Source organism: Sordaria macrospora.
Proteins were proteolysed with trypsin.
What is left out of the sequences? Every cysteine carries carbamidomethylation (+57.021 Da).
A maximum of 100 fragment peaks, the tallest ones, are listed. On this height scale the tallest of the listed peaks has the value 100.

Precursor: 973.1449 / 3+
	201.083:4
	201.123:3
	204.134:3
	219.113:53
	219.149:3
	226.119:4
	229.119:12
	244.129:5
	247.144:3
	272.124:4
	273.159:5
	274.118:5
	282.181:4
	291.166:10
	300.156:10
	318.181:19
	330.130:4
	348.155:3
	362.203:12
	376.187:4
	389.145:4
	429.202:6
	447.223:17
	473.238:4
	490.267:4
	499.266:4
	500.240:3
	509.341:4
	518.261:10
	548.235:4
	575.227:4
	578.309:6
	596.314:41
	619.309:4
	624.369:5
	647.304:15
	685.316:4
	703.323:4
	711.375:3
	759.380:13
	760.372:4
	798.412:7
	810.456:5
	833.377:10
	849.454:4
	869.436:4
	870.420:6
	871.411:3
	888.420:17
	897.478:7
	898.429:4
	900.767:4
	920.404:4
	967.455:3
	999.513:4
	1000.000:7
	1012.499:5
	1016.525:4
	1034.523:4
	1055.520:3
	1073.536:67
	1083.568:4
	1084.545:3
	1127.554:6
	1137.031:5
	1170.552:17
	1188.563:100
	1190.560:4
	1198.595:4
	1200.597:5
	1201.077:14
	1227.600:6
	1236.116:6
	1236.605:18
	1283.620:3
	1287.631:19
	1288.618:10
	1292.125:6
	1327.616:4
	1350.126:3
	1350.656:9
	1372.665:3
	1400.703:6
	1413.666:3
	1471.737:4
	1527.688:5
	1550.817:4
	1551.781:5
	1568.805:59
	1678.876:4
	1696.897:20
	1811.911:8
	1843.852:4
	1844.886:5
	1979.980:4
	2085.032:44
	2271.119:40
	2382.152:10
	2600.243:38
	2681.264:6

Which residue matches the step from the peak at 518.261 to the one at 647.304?
The interval measures 129.043 and matches glutamate (E), residue mass 129.043.

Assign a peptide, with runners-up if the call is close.
1) AFVEAEWSWDKPALVN[Deamidated]GKEYPHASGK | 0.99

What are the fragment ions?
201.123 VE-CO internal
204.134 y2
219.113 b2
219.149 FV-CO internal
229.119 VE internal
244.129 DK internal
247.144 FV internal
272.124 VN[Deamidated]G internal
273.159 y3-H2O
274.118 WS internal
282.181 PAL internal
291.166 y3
300.156 VEA internal
318.181 b3
330.130 EAE internal
362.203 y4
376.187 FVE internal
389.145 SWD internal
447.223 b4
490.267 a5
499.266 y5
518.261 b5
575.227 WSWD internal
578.309 y6-H2O
596.314 y6
619.309 a6
647.304 b6
759.380 y7
833.377 b7
888.420 y8
999.513 y18²⁺
1016.525 y9
1055.520 y10-H2O
1073.536 y10
1127.554 y20-NH3²⁺
1170.552 y11-H2O
1188.563 y11
1201.077 b21-H2O²⁺
1227.600 y22-NH3²⁺
1287.631 y12
1400.703 y13
1551.781 y15-NH3
1568.805 y15
1678.876 y16-H2O
1696.897 y16
1811.911 y17
1844.886 b16
1979.980 y18-H2O
2085.032 y19
2271.119 y20
2382.152 y21-H2O
2600.243 y23